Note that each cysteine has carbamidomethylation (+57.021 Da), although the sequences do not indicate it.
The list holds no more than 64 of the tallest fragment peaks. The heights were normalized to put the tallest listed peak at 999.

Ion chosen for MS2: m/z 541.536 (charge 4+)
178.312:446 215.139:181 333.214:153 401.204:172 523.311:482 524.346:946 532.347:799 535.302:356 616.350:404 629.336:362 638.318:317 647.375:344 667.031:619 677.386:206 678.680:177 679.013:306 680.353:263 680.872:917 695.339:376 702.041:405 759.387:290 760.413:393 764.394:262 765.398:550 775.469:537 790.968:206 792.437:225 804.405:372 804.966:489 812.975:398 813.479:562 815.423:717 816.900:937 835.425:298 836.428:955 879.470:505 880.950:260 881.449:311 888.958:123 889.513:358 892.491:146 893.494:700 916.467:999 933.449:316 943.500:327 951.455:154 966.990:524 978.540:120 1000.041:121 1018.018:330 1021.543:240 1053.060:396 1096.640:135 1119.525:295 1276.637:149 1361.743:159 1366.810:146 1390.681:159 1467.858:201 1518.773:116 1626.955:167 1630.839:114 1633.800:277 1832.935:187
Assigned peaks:
888.958 y14^2+
535.302 z4
804.405 z7 +DPG
933.449 z8 +E
1119.525 z9 +W
638.318 z10^2+ +R
695.339 z11^2+ +N
759.387 z12^2+ +K
816.900 z13^2+ +D
880.950 z14^2+ +K
916.467 z15^2+ +A
966.990 z16^2+ +T
678.680 z17^3+ +T
215.139 b2 +LT
333.214 c3 +LTT
532.347 c5 +AK
647.375 c6 +D
775.469 c7 +K
889.513 c8 +N
523.311 c9^2+ +R
616.350 c10^2+ +W
680.872 c11^2+ +E
815.423 c14^2+ +DPG
879.470 c15^2+ +K
943.500 c16^2+ +Q
629.336 c16^3+
1000.041 c17^2+ +L
667.031 c17^3+
1276.637 z10+1
1390.681 z11+1
1518.773 z12+1
1633.800 z13+1
1832.935 z15+1
679.013 z17^3+ isotope
881.449 z14^2+ isotope
Likeliest peptide: LTTAKDKNRWEDPGKQLY
Chance of being right: 0.99
Modifications: none; Elemental formula: C96H151N27O30; Calculated monoisotopic mass: 2162.1120 Da; Protein: Complement C3 (C3, P01024); Position in protein: 1211-1228; Taxon: Homo sapiens; Neutral mass: 2162.115 Da; Residues whose order the peaks leave open: D12-G14

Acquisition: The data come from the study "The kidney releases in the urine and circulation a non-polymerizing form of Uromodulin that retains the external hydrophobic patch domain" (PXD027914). In terms of species, the sample is from Homo sapiens. The sample: method: Orbitrap Fusion Lumos, chymotrypsin digest, EThcD. Digest: chymotrypsin. Peptides were fragmented with EThcD.